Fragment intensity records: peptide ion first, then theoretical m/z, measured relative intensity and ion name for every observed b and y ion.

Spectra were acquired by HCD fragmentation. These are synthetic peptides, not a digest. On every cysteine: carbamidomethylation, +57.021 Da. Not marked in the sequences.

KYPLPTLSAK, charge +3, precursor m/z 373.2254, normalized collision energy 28
147.11/100[y1] 502.30/30[b4] 616.37/29[y6] 305.18/28[y3] 389.22/23[b3]
519.31/23[y5] 418.27/19[y4] 599.36/15[b5] 292.17/13[b2] 218.15/11[y2]
308.69/11[y6++] 486.28/7[b9++] 350.71/5[b6++] 700.40/3[b6] 195.11/2[b3++]

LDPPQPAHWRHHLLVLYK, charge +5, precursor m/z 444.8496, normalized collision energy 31
310.18/100[y2] 147.11/92[y1] 557.32/72[y13+++] 229.12/55[b2] 326.17/52[b3]
835.48/44[y13++] 423.22/44[b4] 522.33/36[y4] 501.29/34[y11+++] 635.41/29[y5]
682.90/28[y10++] 423.26/25[y3] 751.43/22[y11++] 632.36/18[y15+++] 786.95/16[y12++]
748.50/13[y6] 443.28/12[y7++] 524.97/10[y12+++] 648.34/9[b6] 719.37/8[b7]
589.86/7[y9++] 885.56/3[y7]

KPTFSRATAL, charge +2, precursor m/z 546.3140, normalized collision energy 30
963.53/100[y9] 866.47/44[y8] 482.27/34[y9++] 226.15/19[b2] 765.43/18[y7]
618.36/11[y6] 132.10/8[y1] 480.77/7[b9++] 203.14/3[y2] 445.25/3[b8++]
375.22/3[y4] 531.32/2[y5] 474.27/1[b4]

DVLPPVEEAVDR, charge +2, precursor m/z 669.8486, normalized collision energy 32
506.26/100[y9++] 1011.51/43[y9] 914.46/30[y8] 215.10/20[b2] 457.73/18[y8++]
718.34/9[y6] 175.12/6[y1] 817.41/5[y7] 589.29/4[y5] 460.25/3[y4]
328.19/2[b3] 1124.59/2[y10] 389.21/1[y3] 425.24/1[b4] 562.80/1[y10++]
290.15/1[y2]

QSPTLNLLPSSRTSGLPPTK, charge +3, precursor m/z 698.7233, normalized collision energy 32
614.34/100[y12++] 442.27/85[y4] 940.04/60[y18++] 1227.67/47[y12] 670.88/46[y13++]
784.44/46[y15++] 699.40/44[y7] 840.99/35[y16++] 727.42/20[y14++] 216.10/20[b2]
891.51/17[y17++] 147.11/14[y1] 345.21/13[y3] 1340.75/11[y13] 698.38/9[b13++]
522.30/4[y10++] 983.55/4[y19++] 565.81/2[y11++] 1130.62/2[y11] 313.15/2[b3]

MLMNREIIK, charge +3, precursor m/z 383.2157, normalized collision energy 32
147.11/100[y1] 452.26/42[y7++] 508.80/36[y8++] 772.47/31[y6] 260.20/22[y2]
903.51/19[y7] 245.13/15[b2] 386.74/9[y6++] 646.32/7[b5] 658.42/3[y5]
373.28/2[y3]

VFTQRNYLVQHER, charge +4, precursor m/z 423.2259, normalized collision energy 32
569.28/100[y4] 668.35/91[y5] 441.22/66[y3] 722.38/36[y11++] 175.12/32[y1]
671.85/27[y10++] 448.24/25[y10+++] 481.92/19[y11+++] 304.16/17[y2] 530.94/13[y12+++]
781.43/12[y6] 247.14/10[b2] 334.68/9[y5++] 1022.54/7[b8] 607.82/7[y9++]
476.25/5[b4] 285.14/4[y4++] 391.22/3[y6++] 746.39/2[b6] 944.49/1[y7]
472.75/1[y7++]

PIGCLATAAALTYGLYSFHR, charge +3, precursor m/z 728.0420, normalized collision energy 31
879.45/100[y7] 1042.51/60[y8] 709.34/55[y5] 1143.56/53[y9] 926.48/43[b10]
546.28/36[y4] 855.44/30[b9] 822.43/24[y6] 784.40/23[b8] 211.14/19[b2]
175.12/18[y1] 521.76/18[y8++] 986.49/17[y18++] 572.28/16[y9++] 612.32/15[b6]
1256.64/14[y10] 268.17/12[b3] 541.28/12[b5] 1327.68/12[y11] 713.37/9[b7]
459.25/9[y3] 1039.56/8[b11] 821.42/8[y15++] 440.23/7[y7++] 355.17/7[y5++]
664.34/7[y11++] 1398.72/7[y12] 312.18/6[y2] 628.82/6[y10++] 785.90/5[y14++]
699.86/4[y12++] 957.98/3[y17++] 735.38/3[y13++] 411.72/2[y6++] 273.64/2[y4++]

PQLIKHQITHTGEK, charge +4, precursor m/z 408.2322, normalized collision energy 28
434.22/100[y4] 226.12/98[b2] 525.77/85[y9++] 468.94/62[y12+++] 350.85/59[y9+++]
147.11/58[y1] 339.20/57[b3] 333.18/52[y3] 672.33/38[y6] 589.82/36[y10++]
646.36/30[y11++] 571.28/28[y5] 495.27/27[b13+++] 431.24/25[y11+++] 399.57/25[b10+++]
457.24/24[y8++] 452.29/21[b4] 785.42/20[y7] 286.15/16[y5++] 217.62/15[y4++]
598.85/15[b10++] 511.62/14[y13+++] 359.22/13[b6++] 913.47/12[y8] 276.16/12[y2]
530.32/11[b9++] 393.21/11[y7++] 393.55/8[y10+++] 423.25/7[b7++] 336.67/7[y6++]
702.90/7[y12++] 580.38/7[b5]

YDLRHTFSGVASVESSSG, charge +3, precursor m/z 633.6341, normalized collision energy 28
667.83/100[b12++] 624.31/85[b11++] 781.88/68[b14++] 163.07/68[y2] 588.79/54[b10++]
539.26/40[b9++] 825.40/24[b15++] 717.36/23[b13++] 250.10/12[y3] 685.34/11[b5]
510.75/11[b8++] 1176.58/10[b10] 786.39/8[b6] 548.28/8[b4] 337.14/6[y4]
467.23/6[b7++]